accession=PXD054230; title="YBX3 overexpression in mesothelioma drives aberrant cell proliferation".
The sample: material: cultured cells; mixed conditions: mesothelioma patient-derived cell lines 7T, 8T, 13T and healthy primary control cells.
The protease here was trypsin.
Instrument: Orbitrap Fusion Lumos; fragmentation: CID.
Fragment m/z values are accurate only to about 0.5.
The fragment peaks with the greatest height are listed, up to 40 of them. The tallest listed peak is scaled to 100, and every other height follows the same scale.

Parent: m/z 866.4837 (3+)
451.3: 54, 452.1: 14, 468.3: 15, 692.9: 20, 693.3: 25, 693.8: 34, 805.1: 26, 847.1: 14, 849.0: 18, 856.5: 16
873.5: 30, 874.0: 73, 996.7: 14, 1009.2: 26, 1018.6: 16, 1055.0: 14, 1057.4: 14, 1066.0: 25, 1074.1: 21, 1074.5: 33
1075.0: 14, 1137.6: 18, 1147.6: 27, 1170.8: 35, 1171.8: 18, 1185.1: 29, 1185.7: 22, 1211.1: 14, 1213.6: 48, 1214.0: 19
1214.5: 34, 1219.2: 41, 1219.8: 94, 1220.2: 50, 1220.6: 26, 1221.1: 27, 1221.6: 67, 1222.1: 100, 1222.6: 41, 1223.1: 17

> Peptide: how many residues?
It has 14 residues.

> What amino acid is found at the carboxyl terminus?
Residue: lysine (K).

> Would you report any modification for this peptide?
Yes. Modification list: a TMTpro tag on the N-terminus, carbamidomethylation on C3, a TMTpro tag on K12 and a TMTpro tag on K14.

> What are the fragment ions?
451.3: y1 +K(tmtpro), 996.7: y3 +K(tmtpro)L, 1170.8: y5 +SS, 693.3: y7++ +TI, 468.3: b1 +(tmtpro)-Y, 856.5: b4 +IC(cam)D, 1213.6: b7 +NQD, 1074.5: b13++, 452.1: y1 isotope, 1171.8: y5 isotope

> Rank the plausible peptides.
(tmtpro)-YIC(cam)DNQDTISSK(tmtpro)LK(tmtpro) (prob. 99%)

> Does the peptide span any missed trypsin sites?
Total missed: 1 (after K12).

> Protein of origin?
Albumin (ALB, P02769, Bos taurus), residues 286 to 299.

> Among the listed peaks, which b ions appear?
b1, b4, b7 and b13.

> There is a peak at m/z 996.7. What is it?
Identity of m/z 996.7: y3 - the last 3 residues (KLK), charge 1+.